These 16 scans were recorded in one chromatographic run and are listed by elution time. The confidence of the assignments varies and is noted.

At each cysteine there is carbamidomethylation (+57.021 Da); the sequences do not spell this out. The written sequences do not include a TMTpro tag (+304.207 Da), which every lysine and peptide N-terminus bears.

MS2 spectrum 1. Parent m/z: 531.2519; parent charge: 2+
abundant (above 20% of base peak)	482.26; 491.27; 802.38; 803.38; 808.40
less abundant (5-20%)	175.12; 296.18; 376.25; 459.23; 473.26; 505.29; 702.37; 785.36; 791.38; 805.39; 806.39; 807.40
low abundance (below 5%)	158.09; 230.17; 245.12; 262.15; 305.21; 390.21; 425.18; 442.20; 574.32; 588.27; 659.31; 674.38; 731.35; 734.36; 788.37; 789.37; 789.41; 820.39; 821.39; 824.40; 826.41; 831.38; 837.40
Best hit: no peptide assigned

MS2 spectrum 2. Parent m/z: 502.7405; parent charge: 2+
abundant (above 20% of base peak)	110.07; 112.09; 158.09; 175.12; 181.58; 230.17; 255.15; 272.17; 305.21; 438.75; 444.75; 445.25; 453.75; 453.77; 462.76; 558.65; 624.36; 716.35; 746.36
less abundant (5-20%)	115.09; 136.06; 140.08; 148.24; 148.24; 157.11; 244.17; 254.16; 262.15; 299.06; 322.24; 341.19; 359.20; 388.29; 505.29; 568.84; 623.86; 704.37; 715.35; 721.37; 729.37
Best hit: unknown

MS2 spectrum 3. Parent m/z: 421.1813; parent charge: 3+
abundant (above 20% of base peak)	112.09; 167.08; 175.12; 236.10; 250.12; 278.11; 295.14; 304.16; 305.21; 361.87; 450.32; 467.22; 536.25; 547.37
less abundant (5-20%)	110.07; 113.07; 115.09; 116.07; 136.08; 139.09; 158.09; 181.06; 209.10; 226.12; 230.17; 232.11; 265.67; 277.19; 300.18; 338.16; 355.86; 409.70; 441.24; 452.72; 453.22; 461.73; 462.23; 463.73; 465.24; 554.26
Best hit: not identified

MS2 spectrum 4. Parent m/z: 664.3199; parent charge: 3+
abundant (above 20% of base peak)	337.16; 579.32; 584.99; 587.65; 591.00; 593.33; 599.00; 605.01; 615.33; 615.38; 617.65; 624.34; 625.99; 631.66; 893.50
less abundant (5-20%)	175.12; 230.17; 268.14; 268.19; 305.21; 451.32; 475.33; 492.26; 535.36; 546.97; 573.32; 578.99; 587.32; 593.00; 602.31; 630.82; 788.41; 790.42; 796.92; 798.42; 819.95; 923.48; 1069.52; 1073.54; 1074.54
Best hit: not identified

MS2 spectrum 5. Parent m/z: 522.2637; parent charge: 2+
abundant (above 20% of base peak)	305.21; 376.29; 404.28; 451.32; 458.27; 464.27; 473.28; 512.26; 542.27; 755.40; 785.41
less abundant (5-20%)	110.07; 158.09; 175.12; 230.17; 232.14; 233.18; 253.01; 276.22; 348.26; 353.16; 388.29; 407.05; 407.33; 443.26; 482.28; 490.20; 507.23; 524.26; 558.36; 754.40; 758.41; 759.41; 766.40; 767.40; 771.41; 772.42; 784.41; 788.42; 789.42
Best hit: VPGSS(ph)GR
Confidence: tentative, 40%
Alternative assignments: VPGS(ph)SGR [speculative, 10%]; another sequence or form [tentative, 50%]
Localization is not certain.
Peak identities for the first candidate: 158.09 -> y1-NH3 | 175.12 -> y1 | 232.14 -> y2 | 305.21 -> intact tag | 376.29 -> a1 | 404.28 -> b1 | 473.28 -> p-H3PO4(2+) | 542.27 -> y6-H3PO4 | 558.36 -> b3

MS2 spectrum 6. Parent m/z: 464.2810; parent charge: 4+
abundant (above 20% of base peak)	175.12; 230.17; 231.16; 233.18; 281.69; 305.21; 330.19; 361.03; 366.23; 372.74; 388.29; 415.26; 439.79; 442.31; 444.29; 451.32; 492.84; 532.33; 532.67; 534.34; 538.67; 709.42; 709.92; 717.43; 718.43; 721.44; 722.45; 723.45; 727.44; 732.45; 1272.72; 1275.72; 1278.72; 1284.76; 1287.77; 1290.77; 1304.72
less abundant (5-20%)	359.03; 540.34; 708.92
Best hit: RES(ph)LTKK
Confidence: good, 90%
Modified residues: phosphorylation on S3
Mass error: -0.5 ppm
Peak identities: 231.16 -> b1(2+) | 305.21 -> intact tag | 330.19 -> b3-H3PO4(2+) | 439.79 -> p-H3PO4(4+) | 442.31 -> y2(2+) | 451.32 -> y1 | 492.84 -> y3(2+)

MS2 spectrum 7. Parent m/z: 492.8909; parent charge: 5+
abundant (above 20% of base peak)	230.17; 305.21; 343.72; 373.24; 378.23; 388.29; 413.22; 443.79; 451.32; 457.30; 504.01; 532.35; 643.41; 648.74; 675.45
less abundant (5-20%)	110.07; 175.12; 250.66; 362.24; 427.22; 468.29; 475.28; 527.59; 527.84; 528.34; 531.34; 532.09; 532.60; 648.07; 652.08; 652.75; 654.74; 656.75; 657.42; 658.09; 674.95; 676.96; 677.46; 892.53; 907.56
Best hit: unassigned

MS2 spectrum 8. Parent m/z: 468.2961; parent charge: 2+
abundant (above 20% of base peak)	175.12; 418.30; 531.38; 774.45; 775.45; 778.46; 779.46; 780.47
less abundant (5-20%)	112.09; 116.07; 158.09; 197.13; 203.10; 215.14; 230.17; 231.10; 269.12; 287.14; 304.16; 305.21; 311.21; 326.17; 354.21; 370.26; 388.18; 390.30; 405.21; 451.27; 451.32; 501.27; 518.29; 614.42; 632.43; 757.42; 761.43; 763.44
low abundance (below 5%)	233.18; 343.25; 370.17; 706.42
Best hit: unidentified

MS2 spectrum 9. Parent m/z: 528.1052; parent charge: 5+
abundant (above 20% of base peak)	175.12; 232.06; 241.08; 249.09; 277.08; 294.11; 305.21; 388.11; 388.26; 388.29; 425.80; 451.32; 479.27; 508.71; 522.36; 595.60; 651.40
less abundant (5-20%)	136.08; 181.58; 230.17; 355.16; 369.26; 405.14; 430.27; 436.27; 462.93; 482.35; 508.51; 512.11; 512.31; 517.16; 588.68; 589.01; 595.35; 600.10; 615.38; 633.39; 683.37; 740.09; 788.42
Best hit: unidentified

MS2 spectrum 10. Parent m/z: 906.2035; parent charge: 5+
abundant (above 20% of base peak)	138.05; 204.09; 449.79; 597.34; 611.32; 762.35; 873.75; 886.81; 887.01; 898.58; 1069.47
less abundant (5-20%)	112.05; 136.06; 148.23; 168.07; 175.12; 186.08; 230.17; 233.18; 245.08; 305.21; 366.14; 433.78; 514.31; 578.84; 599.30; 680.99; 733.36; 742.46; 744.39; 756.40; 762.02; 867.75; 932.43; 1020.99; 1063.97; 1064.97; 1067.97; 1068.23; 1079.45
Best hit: none found

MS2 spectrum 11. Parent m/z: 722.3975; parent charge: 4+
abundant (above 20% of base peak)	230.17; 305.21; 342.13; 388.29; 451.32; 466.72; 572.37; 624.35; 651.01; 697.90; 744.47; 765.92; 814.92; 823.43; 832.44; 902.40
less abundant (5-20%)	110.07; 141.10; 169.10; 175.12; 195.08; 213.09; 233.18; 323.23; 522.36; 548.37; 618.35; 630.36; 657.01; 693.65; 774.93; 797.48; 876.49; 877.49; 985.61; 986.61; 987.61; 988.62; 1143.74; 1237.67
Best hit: no reliable match

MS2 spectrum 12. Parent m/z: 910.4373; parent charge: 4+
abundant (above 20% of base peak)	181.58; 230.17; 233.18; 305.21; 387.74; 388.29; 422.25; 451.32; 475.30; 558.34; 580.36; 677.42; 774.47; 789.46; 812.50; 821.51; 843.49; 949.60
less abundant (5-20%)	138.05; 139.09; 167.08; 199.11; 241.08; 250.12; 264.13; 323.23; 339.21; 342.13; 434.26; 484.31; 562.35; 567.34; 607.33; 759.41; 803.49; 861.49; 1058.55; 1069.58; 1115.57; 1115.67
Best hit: no reliable match

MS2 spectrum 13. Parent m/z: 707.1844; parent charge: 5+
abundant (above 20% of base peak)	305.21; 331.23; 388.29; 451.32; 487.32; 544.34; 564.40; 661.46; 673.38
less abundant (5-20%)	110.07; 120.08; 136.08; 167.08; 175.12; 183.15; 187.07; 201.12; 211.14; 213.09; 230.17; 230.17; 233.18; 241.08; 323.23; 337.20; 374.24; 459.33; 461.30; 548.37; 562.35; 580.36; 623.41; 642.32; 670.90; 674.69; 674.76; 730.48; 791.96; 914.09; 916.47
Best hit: unidentified

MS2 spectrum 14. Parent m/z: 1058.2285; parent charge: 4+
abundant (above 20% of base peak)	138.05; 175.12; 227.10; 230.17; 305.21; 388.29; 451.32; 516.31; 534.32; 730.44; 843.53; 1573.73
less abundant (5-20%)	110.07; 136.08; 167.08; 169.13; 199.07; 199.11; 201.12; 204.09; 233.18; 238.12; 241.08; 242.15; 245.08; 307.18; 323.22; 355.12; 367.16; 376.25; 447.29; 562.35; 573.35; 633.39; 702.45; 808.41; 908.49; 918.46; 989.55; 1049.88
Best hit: GSLAPLTSEPCSQPCGVAASHCTTCSPYSS(ph)PFYIR
Confidence: speculative, 20%
Alternative assignments: AASPVLQEDIDIEGVQS(ph)EGQDNGAEDSGDTEDELRR picked at isotope +1 [speculative, 15%]; GSLAPLTSEPCSQPCGVAASHCTTCSPY(ph)SSPFYIR [speculative, 10%]; GSLAPLTSEPCSQPCGVAASHCTTCS(ph)PYSSPFYIR [speculative, 10%]; another sequence or form [tentative, 45%]
Peak identities for the first candidate: 110.07 -> H immonium | 136.08 -> Y immonium | 175.12 -> y1 | 242.15 -> internal VAA | 305.21 -> intact tag | 562.35 -> b3 | 633.39 -> b4 | 702.45 -> a5 | 730.44 -> b5 | 843.53 -> b6

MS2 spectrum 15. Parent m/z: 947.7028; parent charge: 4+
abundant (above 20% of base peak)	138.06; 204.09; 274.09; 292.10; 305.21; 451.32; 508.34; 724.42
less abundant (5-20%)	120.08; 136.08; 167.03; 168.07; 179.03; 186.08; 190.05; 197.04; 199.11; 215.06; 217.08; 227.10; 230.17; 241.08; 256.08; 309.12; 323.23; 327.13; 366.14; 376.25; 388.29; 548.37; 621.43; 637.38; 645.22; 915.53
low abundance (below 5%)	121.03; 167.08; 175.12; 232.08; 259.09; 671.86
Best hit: unassigned

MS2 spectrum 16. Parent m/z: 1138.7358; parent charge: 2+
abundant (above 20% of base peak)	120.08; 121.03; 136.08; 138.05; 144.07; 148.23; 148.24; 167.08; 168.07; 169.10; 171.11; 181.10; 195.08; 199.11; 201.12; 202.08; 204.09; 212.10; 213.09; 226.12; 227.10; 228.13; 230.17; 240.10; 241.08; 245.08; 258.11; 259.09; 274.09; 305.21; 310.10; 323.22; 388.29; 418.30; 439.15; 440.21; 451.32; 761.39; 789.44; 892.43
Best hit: LNIANMKKK
Confidence: speculative, 35%
Alternative assignments: another sequence or form [fair, 65%]
Peak identities: 305.21 -> intact tag | 418.30 -> b1 | 451.32 -> y1

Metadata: Sample organism: Homo sapiens. Organoids were sonicated and digested with trypsin on S-Traps, then labelled in five TMTpro 16-plexes with a pooled reference channel. Peptides were split for high-pH reverse-phase fractionation (8 fractions) and Fe-NTA phosphopeptide enrichment (5 fractions), then analysed on an Orbitrap Fusion Lumos. The sample: material: cortical organoids. The enzyme used for digestion was trypsin. Data were collected with HCD fragmentation on Orbitrap Fusion Lumos.